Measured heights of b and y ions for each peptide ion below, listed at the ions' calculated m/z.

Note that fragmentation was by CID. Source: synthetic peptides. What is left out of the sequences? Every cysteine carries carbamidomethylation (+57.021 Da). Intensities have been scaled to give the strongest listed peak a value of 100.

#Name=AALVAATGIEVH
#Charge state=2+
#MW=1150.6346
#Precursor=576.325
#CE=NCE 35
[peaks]
255.1452 [6] <y2>
256.1656 [23] <b3>
328.1741 [3] <y6++>
355.2340 [29] <b4>
384.1878 [31] <y3>
399.2112 [3] <y8++>
426.2711 [34] <b5>
448.7455 [4] <y9++>
497.2718 [64] <y4>
505.2875 [29] <y10++>
540.8060 [5] <y11++>
554.2933 [100] <y5>
598.3559 [51] <b7>
655.3409 [59] <y6>
726.3781 [70] <y7>
768.4614 [32] <b9>
797.4152 [90] <y8>
896.4836 [22] <y9>
897.5040 [16] <b10>
996.5724 [8] <b11>
1009.5677 [2] <y10>
//

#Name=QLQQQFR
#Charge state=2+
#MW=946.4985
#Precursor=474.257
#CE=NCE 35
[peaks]
175.1190 [18] <y1>
322.1874 [64] <y2>
353.6852 [100] <y5++>
450.2459 [55] <y3>
578.3045 [73] <y4>
706.3631 [36] <y5>
//

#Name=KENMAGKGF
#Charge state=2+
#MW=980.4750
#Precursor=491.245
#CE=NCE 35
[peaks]
166.0863 [17] <y1>
204.6157 [2] <y4++>
223.1077 [44] <y2>
240.1343 [20] <y5++>
258.1448 [10] <b2>
351.2027 [12] <y3>
372.1878 [7] <b3>
380.1945 [7] <b7++>
408.2242 [78] <y4>
479.2613 [59] <y5>
503.2282 [10] <b4>
574.2654 [34] <b5>
610.3018 [17] <y6>
631.2868 [34] <b6>
724.3447 [66] <y7>
759.3818 [100] <b7>
816.4033 [5] <b8>
853.3873 [93] <y8>
//

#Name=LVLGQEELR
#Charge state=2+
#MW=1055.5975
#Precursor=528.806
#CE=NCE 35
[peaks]
175.1190 [2] <y1>
213.1598 [30] <b2>
288.2030 [6] <y2>
326.2438 [9] <b3>
337.6770 [2] <y5++>
383.2653 [2] <b4>
417.2456 [4] <y3>
422.7298 [73] <y7++>
472.2640 [5] <y8++>
511.3239 [5] <b5>
546.2882 [11] <y4>
640.3665 [2] <b6>
674.3468 [8] <y5>
731.3682 [49] <y6>
769.4091 [4] <b7>
844.4523 [100] <y7>
882.4931 [3] <b8>
943.5208 [1] <y8>
//

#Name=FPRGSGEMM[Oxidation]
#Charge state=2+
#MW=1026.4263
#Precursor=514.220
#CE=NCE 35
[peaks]
166.0532 [27] <y1>
297.0937 [13] <y2>
392.1598 [1] <y7++>
401.2296 [3] <b3>
431.6974 [12] <b8++>
440.6862 [10] <y8++>
458.2510 [27] <b4>
483.1578 [16] <y4>
545.2831 [3] <b5>
570.1898 [30] <y5>
602.3045 [2] <b6>
627.2113 [2] <y6>
731.3471 [21] <b7>
783.3124 [3] <y7>
862.3876 [100] <b8>
880.3652 [2] <y8>
//

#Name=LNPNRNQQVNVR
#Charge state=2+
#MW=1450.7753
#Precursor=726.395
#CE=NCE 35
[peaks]
228.1343 [5] <b2>
274.1874 [8] <y2>
325.1870 [3] <b3>
355.1906 [3] <b6++>
372.2116 [3] <y6++>
388.2303 [20] <y3>
419.2199 [3] <b7++>
439.2299 [3] <b4>
483.2492 [15] <b8++>
487.2987 [18] <y4>
507.2836 [10] <y8++>
532.7834 [5] <b9++>
564.3051 [5] <y9++>
589.8049 [5] <b10++>
595.3311 [44] <b5>
612.8314 [100] <y10++>
615.3573 [20] <y5>
639.3391 [10] <b11++>
669.8529 [16] <y11++>
709.3740 [84] <b6>
743.4158 [16] <y6>
837.4326 [21] <b7>
857.4588 [59] <y7>
965.4911 [16] <b8>
1013.5599 [3] <y8>
1064.5596 [28] <b9>
1178.6025 [18] <b10>
1277.6709 [38] <b11>
//

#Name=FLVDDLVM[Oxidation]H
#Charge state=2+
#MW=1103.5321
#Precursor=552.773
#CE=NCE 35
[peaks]
261.1598 [35] <b2>
303.1122 [3] <y2>
315.6494 [3] <y5++>
360.2282 [8] <b3>
402.1806 [7] <y3>
422.6971 [8] <y7++>
475.2551 [6] <b4>
479.2391 [3] <y8++>
515.2646 [7] <y4>
590.2820 [3] <b5>
630.2916 [11] <y5>
703.3661 [6] <b6>
745.3185 [49] <y6>
802.4345 [2] <b7>
844.3869 [100] <y7>
949.4699 [2] <b8>
957.4710 [2] <y8>
//

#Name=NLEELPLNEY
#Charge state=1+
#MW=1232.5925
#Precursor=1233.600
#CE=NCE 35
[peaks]
425.1667 [2] <y3>
486.2195 [2] <b4>
599.3035 [5] <b5>
635.3035 [100] <y5>
696.3563 [4] <b6>
748.3876 [14] <y6>
809.4404 [6] <b7>
877.4302 [3] <y7>
923.4833 [8] <b8>
1006.4728 [3] <y8>
1052.5259 [35] <b9>
//

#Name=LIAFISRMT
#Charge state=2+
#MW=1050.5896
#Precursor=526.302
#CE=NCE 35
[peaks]
227.1754 [26] <b2>
251.1060 [8] <y2>
298.2125 [13] <b3>
377.6995 [6] <y6++>
401.2527 [24] <b7++>
407.2071 [15] <y3>
413.2180 [9] <y7++>
445.2809 [25] <b4>
466.7729 [60] <b8++>
469.7600 [8] <y8++>
494.2391 [43] <y4>
558.3650 [20] <b5>
607.3232 [39] <y5>
645.3970 [8] <b6>
754.3916 [30] <y6>
801.4981 [39] <b7>
825.4287 [100] <y7>
932.5386 [32] <b8>
938.5128 [4] <y8>
//

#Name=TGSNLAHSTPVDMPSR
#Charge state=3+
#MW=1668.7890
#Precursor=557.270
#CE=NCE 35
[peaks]
359.2037 [19] <y3>
360.1514 [4] <b4>
401.1998 [100] <y7++>
435.2092 [11] <b9++>
451.7237 [2] <y8++>
473.2354 [5] <b5>
483.7356 [7] <b10++>
490.2442 [17] <y4>
495.2397 [3] <y9++>
533.2698 [17] <b11++>
563.7691 [1] <y10++>
590.7833 [17] <b12++>
599.2877 [11] <y11++>
605.2712 [43] <y5>
655.8297 [2] <y12++>
656.3035 [13] <b13++>
681.3315 [2] <b7>
704.3396 [8] <y6>
712.8512 [8] <y13++>
748.3459 [2] <b15++>
756.3672 [22] <y14++>
768.3635 [1] <b8>
784.8779 [9] <y15++>
801.3923 [35] <y7>
869.4112 [38] <b9>
//